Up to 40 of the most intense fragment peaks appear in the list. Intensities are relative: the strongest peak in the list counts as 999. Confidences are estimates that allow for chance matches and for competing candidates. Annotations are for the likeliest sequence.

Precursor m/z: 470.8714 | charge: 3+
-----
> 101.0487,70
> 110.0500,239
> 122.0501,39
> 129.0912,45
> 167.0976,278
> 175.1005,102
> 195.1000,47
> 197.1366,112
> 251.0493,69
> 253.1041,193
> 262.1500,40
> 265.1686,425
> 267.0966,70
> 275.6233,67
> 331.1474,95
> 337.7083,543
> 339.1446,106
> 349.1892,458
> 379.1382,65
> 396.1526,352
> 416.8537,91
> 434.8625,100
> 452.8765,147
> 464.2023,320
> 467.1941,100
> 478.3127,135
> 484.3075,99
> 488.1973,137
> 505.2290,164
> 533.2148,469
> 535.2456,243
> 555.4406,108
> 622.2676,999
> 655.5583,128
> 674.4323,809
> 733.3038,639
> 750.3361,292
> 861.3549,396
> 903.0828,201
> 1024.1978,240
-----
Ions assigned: 262.15 -> y2, 331.15 -> b6(2+), 339.14 -> b3, 349.19 -> y3, 464.20 -> y4, 505.23 -> a5, 533.21 -> b5, 535.25 -> y5, 622.27 -> y6, 733.30 -> y7-NH3, 750.34 -> y7, 861.35 -> y8-NH3
Assignment: (+57.02)-HGSGHQQSADSSR [45%]; else HGSGH(+57.02)QQSADSSR [15%]; else H(+57.02)GSGHQQSADSSR [10%]
The fragments leave the site open.

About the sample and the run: Sampled organism(s): Homo sapiens. Sample conditions: material: skin tissue, formalin-fixed paraffin-embedded, laser-capture microdissected; clinical group: normal skin. For digestion, trypsin was used. Note that the instrument was LTQ Orbitrap.